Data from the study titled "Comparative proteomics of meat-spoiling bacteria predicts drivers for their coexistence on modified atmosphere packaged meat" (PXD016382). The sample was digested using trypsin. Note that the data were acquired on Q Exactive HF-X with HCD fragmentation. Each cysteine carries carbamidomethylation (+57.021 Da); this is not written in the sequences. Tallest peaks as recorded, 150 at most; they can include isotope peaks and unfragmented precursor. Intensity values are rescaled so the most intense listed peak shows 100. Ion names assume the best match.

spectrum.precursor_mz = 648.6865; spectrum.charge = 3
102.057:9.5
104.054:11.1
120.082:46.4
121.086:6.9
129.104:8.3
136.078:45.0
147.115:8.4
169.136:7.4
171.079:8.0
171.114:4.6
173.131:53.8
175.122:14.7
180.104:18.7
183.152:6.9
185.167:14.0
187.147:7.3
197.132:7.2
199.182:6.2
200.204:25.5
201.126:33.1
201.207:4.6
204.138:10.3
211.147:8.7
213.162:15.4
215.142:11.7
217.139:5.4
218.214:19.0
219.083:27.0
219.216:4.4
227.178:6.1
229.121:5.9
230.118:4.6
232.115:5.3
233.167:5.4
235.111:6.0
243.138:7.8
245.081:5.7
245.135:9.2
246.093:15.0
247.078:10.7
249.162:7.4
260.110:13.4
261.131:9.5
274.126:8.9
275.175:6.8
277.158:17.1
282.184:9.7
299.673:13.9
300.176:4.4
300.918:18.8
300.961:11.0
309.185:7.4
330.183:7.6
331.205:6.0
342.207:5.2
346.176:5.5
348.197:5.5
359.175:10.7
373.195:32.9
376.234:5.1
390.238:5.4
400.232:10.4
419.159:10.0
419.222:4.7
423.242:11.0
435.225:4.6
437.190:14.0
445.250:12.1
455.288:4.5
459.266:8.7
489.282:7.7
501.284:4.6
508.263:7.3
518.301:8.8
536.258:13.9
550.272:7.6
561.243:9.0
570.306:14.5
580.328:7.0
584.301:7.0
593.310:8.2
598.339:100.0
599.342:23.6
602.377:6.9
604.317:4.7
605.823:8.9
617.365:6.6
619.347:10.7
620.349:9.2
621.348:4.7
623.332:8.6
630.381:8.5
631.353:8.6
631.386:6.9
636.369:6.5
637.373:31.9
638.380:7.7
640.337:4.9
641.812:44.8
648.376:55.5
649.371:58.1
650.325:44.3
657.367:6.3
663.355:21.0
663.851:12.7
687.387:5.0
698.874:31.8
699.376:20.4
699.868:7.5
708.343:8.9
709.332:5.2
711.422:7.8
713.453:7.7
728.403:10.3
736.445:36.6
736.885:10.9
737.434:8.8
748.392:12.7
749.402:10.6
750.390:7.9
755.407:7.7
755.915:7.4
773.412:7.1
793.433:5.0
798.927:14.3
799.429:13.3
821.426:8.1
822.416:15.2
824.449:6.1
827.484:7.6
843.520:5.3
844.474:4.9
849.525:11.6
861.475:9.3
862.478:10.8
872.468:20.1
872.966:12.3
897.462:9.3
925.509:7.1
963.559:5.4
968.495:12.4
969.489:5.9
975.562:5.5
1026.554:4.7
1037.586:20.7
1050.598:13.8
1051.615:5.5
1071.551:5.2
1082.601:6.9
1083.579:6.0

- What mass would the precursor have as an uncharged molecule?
  Mass (neutral) 1943.038 Da, computed as (m/z − 1.00728) × 3.

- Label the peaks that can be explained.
  y1 +K	147.115
y2 +G	204.138
y3 +A	275.175
y8	687.387
y9 +H	824.449
y10 +T	925.509
y11 +T	1026.554
y14(2+) +GEI	663.355
y15(2+) +A	698.874
y16(2+) +I	755.407
y17(2+) +S	798.927
y18(2+) +F	872.468
b2 +SI	201.126
b3 +F	348.197
b4 +S	435.225
b6 +IA	619.347
y1-18	129.104
y5-17	400.232
b3-18	330.183
a2	173.131
imm. E	102.057
imm. F	120.082
imm. F M+1	121.086
y15(2+) M+1	699.376
y16(2+) M+1	755.915
y17(2+) M+1	799.429
y18(2+) M+1	872.966

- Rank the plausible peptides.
  SIFSIAGEITTHAQAAAAGK
Chance of being right: 99%
Likely interfering peptide: DLHLNDIFLIETTIER (3+, m/z 648.02): y1 175.122, b2 229.121, y4 518.301, b5 593.310, b6 708.343, y6 748.392, b7 821.426, y7 861.475, b8 968.495